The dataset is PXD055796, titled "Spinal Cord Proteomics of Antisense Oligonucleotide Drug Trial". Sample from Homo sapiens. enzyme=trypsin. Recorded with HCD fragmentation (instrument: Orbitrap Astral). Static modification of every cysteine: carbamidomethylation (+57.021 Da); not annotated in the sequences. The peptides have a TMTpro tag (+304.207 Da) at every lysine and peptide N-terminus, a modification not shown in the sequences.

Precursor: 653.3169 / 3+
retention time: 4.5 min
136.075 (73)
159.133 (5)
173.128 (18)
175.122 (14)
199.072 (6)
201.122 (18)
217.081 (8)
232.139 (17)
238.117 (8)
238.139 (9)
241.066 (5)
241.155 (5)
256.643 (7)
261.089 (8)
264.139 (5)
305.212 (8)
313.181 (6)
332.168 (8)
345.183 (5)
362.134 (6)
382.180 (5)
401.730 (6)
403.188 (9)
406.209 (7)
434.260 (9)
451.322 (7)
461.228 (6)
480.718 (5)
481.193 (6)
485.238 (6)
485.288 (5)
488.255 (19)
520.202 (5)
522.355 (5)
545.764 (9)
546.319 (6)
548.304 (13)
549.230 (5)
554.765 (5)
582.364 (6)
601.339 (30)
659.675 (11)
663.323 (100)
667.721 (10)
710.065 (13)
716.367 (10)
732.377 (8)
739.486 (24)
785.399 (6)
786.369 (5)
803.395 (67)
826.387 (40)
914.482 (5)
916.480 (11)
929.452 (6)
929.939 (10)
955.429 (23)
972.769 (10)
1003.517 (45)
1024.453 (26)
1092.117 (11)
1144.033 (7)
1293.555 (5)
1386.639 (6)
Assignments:
  136.075 imm. Y
  173.128 int(SI-CO)
  199.072 int(ES-H2O)
  201.122 int(SI)
  217.081 int(ES)
  232.139 y2
  305.212 whole tag
  434.260 b1
  488.255 y4
  548.304 b2
  601.339 y5
  663.323 b3
  716.367 y6
  786.369 y7-NH3
  803.395 y7
  826.387 b4
  916.480 y8
  955.429 b5
  1003.517 y9
  1024.453 b6-H2O
Best candidate: ENDYESISDLQQGR
Reliability: 99%
PTMs: only the fixed ones; Molecular formula: C75[13C]7H129N21[15N]2O32; Calculated monoisotopic mass: 1956.9350 Da; Precursor error: -3.1 ppm; Intensity explained: 62%; Bonds covered: 11 of 13; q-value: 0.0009; Protein: Phosphoprotein associated with glycosphingolipid-enriched microdomains 1 (PAG1, Q9NWQ8); Measured neutral mass: 1956.929 Da